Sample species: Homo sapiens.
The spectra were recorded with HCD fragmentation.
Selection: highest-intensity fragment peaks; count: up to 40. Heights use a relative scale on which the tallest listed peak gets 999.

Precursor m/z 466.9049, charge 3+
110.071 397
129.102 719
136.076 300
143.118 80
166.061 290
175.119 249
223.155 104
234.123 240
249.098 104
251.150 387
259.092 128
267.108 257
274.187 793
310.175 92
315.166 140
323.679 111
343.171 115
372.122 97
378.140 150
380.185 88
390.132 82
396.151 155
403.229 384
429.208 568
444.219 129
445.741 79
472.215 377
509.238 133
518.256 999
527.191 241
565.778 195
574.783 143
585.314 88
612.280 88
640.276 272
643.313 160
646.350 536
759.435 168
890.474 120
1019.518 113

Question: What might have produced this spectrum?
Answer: IHEEMLKDEVR
Match confidence: 0.99
Next best: none found

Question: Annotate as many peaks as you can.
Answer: y4 518.256 | y2 274.187 | y10(3+) 429.208 | y5 646.350 | imm H 110.071 | b2 251.150 | y3 403.229 | b5 640.276 | int. HE 267.108 | y1 175.119 | int. HEEM 527.191 | y9-H2O(2+) 565.778 | y6 759.435 | y10(2+) 643.313 | int. HEE 396.151 | int. HEE-H2O 378.140 | y9(2+) 574.783 | y5-NH3(2+) 315.166 | b4 509.238 | int. EE 259.092 | y7 890.474 | y8 1019.518 | y5(2+) 323.679 | a2 223.155 | int. HE-H2O 249.098 | int. EEM-H2O 372.122 | a5 612.280 | int. EEM 390.132 | y7(2+) 445.741